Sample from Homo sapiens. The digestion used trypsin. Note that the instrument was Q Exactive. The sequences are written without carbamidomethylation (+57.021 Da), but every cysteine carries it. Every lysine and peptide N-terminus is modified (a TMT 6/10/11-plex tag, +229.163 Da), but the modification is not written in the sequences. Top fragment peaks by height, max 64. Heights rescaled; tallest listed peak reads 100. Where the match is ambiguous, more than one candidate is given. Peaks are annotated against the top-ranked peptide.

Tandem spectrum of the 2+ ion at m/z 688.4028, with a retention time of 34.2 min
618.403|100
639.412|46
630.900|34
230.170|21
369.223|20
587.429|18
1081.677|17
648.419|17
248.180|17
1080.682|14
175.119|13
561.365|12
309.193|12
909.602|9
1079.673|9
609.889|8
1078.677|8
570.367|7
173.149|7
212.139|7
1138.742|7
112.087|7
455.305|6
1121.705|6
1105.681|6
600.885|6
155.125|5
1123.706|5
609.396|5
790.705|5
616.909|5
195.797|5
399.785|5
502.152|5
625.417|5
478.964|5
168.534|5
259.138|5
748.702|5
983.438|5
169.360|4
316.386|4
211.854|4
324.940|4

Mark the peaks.
112.09: imm R-NH3, 175.12: y1, 230.17: tag ion, 369.22: y3, 455.31: b4-H3PO4 2+, 587.43: b1, 639.41: precursor-H3PO4 2+, 909.60: b4-H3PO4

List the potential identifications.
KPRS(ph)PPR
Posterior probability: 0.90

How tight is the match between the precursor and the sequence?
Taking 688.4024 as the calculated m/z, the error equals +0.6 ppm.

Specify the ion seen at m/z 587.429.
The peak at m/z 587.429 is b1: the first residue (K), charge 1+.

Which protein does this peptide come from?
Myelin-associated oligodendrocyte basic protein (MOBP, Q13875), residues 96 to 102; the same sequence is also encoded elsewhere (other genes: 1).